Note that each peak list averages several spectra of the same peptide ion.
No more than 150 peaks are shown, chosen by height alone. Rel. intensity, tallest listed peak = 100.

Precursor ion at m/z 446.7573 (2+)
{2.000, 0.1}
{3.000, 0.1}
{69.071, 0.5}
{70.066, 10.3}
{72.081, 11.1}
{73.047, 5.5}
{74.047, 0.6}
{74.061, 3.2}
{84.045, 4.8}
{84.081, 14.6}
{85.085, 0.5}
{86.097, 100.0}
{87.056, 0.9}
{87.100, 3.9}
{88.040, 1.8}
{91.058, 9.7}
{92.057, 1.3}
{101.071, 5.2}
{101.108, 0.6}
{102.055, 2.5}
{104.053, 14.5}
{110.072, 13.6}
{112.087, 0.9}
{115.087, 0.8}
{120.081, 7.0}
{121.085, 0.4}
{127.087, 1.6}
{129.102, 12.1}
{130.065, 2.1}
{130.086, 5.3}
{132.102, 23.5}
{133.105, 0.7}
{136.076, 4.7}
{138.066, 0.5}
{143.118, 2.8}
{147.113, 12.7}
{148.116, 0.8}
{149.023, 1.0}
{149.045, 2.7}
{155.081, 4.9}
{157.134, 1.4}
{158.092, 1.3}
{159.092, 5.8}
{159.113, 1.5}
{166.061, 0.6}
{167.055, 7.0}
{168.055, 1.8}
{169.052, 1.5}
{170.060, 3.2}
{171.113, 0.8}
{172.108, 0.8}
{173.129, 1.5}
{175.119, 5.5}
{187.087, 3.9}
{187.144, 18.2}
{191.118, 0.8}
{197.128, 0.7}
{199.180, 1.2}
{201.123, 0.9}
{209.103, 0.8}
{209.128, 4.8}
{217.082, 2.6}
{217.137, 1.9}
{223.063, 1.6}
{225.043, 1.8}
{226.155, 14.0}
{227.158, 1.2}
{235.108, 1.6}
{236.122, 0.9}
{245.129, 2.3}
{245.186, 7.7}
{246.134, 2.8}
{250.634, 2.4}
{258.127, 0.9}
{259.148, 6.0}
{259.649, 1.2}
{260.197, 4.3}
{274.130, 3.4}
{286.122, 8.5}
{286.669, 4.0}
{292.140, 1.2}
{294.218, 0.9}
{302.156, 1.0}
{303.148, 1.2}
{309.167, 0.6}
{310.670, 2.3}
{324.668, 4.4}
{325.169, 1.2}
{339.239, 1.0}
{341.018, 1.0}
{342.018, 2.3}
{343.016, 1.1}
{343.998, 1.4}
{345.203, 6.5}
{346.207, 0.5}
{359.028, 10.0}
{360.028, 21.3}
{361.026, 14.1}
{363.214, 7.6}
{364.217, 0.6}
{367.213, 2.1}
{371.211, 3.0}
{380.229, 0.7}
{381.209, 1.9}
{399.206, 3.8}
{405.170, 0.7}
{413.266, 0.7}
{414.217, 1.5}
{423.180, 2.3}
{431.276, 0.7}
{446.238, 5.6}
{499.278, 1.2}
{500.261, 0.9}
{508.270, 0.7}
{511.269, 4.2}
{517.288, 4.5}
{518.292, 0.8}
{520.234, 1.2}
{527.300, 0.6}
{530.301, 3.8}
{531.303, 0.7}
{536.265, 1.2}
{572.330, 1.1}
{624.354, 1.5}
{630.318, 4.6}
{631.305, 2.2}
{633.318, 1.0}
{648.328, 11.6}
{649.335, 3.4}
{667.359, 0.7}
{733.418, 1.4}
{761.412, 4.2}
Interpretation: KPHPGMLL
How sure: very strong
Also possible: nothing close
Calculated monoisotopic mass: 891.5000 Da | Matched intensity: 54% | Backbone bonds with an ion: 5 of 7 | Taxon: Escherichia coli | Residues whose order the peaks leave open: K1-P2, P4-G5
Fragment ions: 132.10 y1, 245.19 y2, 530.30 y5, 667.36 y6, 226.16 b2, 363.21 b3, 517.29 b5, 259.15 b5^2+, 648.33 b6, 324.67 b6^2+, 761.41 b7, 381.21 b7^2+, 209.13 b2-NH3, 345.20 b3-H2O, 499.28 b5-H2O, 500.26 b5-NH3, 250.63 b5-NH3^2+, 630.32 b6-H2O, 631.31 b6-NH3, 101.11 a1, 733.42 a7, 127.09 int(PG-CO), 155.08 int(PG), 217.14 int(ML-CO), 245.13 int(ML), 286.12 int(PGM), 292.14 int(HPG), 302.16 int(GML), 399.21 int(PGML), 423.18 int(HPGM), 520.23 int(PHPGM), 633.32 int(PHPGML), 70.07 imm(P), 84.08 imm(K-NH3), 86.10 imm(L/I), 104.05 imm(M), 110.07 imm(H), 85.09 imm(K-NH3) isotope, 87.10 imm(L/I) isotope, 133.11 y1 isotope, 227.16 b2 isotope, 259.65 b5^2+ isotope, 325.17 b6^2+ isotope, 346.21 b3-H2O isotope, 364.22 b3 isotope, 518.29 b5 isotope, 531.30 y5 isotope, 649.34 b6 isotope

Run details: The analysed material came from Escherichia coli. Fragmented by HCD.